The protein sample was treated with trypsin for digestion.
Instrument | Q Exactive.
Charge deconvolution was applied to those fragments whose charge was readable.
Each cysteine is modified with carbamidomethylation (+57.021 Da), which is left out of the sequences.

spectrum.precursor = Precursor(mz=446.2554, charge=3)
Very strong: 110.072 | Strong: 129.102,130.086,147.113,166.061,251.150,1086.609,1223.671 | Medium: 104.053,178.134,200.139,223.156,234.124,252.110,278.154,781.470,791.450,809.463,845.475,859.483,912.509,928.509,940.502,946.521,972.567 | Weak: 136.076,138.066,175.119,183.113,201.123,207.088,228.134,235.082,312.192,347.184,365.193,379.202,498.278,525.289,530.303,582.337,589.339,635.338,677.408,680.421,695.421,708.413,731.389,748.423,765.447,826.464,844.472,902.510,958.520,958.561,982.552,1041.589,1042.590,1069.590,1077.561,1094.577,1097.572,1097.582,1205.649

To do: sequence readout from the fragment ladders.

The neutral mass is 1335.744 Da for the 3+ precursor at m/z 446.2554.

With water plus a proton (19.018) as the starting point, the y ladder from the C-terminus reads:
y1 147.113: +128.095 = K
y2 278.154: +131.041 = M
y3 379.202: +101.048 = T
y5 589.339: +210.137 = a gap that fits L/I + P (order open)
y7 859.483: +270.144 = a gap that fits N + R (order open)
y8 972.567: +113.084 = L/I
y9 1086.609: +114.042 = N
y10 1223.671: +137.062 = H
From the last y ion to the intact peptide (MH+): 113.08 = L/I

b series, reading in from the N-terminus, initial value a proton (1.007):
b2 251.150: +250.143 = a gap that fits H + L/I (order open)
b3 365.193: +114.043 = N
b(n) 748.423: +383.230 = an open gap
b(n) 845.475: +97.052 = P
b(n) 958.561: +113.086 = L/I
Remaining mass between the last b ion and MH+ - H2O: 360.18 = an open gap

Together the steps give LHNL{270.144}PLTMK, with each open stretch written as its mass. I and L are not distinguished.

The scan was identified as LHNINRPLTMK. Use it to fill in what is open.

270.144 Da is NR, whose residues add up to 270.144.
Whole peptide: calculated 1335.745 Da, measured 1335.744.

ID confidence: secure
Ions assigned:
- immonium M, 104.053
- immonium H, 110.072
- y1-18, 129.102
- y1-17, 130.086
- y1, 147.113
- int(NI-28), 200.139
- a2, 223.156
- int(NI), 228.134
- b2, 251.150
- int(HN), 252.110
- y2, 278.154
- int(PLT), 312.192
- b3-18, 347.184
- b3, 365.193
- y3, 379.202
- int(NINR), 498.278
- b9^2, 530.303
- y5, 589.339
- b6-17, 731.389
- b6, 748.423
- b7, 845.475
- y7, 859.483
- b8, 958.561
- y8, 972.567
- b9-18, 1041.589
- b9-17, 1042.590
- y9-17, 1069.590
- y9, 1086.609
- y10-18, 1205.649
- y10, 1223.671